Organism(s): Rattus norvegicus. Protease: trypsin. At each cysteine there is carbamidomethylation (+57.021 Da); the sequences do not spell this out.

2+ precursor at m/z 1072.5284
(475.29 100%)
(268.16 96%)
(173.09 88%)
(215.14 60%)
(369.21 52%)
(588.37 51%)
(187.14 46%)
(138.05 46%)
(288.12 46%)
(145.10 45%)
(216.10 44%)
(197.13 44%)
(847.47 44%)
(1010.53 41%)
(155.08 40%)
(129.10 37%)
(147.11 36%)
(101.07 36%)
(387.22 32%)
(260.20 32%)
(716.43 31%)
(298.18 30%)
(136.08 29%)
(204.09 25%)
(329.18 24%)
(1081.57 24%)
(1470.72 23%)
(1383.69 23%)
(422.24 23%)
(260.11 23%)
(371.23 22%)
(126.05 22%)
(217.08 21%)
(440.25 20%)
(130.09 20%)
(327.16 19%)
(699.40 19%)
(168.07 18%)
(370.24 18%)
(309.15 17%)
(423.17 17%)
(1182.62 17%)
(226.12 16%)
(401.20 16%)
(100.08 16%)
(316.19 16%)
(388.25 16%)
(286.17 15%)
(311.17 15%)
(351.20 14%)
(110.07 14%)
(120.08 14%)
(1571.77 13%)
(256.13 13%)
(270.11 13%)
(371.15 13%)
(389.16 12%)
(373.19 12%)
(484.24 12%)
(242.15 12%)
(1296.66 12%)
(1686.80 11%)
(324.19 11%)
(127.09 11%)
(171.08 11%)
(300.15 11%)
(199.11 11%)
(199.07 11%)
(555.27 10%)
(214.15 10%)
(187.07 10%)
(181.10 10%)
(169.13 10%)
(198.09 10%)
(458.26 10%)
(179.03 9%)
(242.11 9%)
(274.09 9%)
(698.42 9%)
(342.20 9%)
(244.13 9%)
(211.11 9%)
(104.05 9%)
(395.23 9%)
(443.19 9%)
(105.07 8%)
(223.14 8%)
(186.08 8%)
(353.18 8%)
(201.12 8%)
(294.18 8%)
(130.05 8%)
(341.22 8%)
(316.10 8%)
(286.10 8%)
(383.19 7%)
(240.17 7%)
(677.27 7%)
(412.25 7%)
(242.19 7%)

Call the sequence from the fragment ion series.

Given a precursor m/z of 1072.5284 and a charge of 2+, the neutral mass equals 2143.042 Da.

The y ladder begins at 19.018 (water plus a proton) and is read from the C-terminus:
y1 147.11: +128.09 = K
y2 260.20: +113.09 = L/I
y3 388.25: +128.05 = Q
y4 475.29: +87.04 = S
y5 588.37: +113.08 = L/I
y6 716.43: +128.06 = Q
y7 847.47: +131.04 = M
y8 1010.53: +163.06 = Y
y9 1081.57: +71.04 = A
y10 1182.62: +101.05 = T
y11 1296.66: +114.04 = N
y12 1383.69: +87.03 = S
y13 1470.72: +87.03 = S
y14 1571.77: +101.05 = T
y15 1686.80: +115.03 = D
Last y ion to whole peptide (MH+): 457.25 = a gap (residues unknown)

Reading the b ions from the N-terminus, with a proton (1.007) as the start:
b2 173.09: +172.08 = maybe A + T; order not shown
b3 286.17: +113.08 = L/I
b4 387.22: +101.05 = T
b5 458.26: +71.04 = A

Combined: {172.08}LTADTSSNTAYMQLSQLK. These steps give only the mass of each gap. I and L are not distinguished.

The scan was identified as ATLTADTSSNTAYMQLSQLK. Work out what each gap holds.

AT accounts for the 172.08 gap (calc. 172.085).
The whole peptide comes to 2143.047 Da, against 2143.042 measured.

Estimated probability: 99%
Matched peaks: imm(Q) (101.07) | imm(M) (104.05) | y1-H2O (129.10) | y1-NH3 (130.09) | imm(Y) (136.08) | a2 (145.10) | y1 (147.11) | b2-H2O (155.08) | b2 (173.09) | int AD (187.07) | int TL-CO (187.14) | int TL-H2O (197.13) | int NT-H2O (198.09) | int DT-H2O (199.07) | int LS (201.12) | int QL-CO (214.15) | int TL (215.14) | int NT (216.10) | int DT (217.08) | int QL (242.15) | y2-H2O (242.19) | int MQ (260.11) | y2 (260.20) | b3-H2O (268.16) | int TAD-H2O (270.11) | b3 (286.17) | int TAD (288.12) | int TLT-H2O (298.18) | int QLS-H2O (311.17) | int TLT (316.19) | int QLS (329.18) | b4-H2O (369.21) | y3-H2O (370.24) | y3-NH3 (371.23) | int MQL (373.19) | b4 (387.22) | y3 (388.25) | int TADT (389.16) | int LTAD (401.20) | int YMQ (423.17) | b5-H2O (440.25) | b5 (458.26) | y4 (475.29) | b6-H2O (555.27) | y5 (588.37) | y6-H2O (698.42) | y6-NH3 (699.40) | y6 (716.43) | y7 (847.47) | y8 (1010.53) | y9 (1081.57) | y10 (1182.62) | y11 (1296.66) | y12 (1383.69) | y13 (1470.72) | y14 (1571.77) | y15 (1686.80)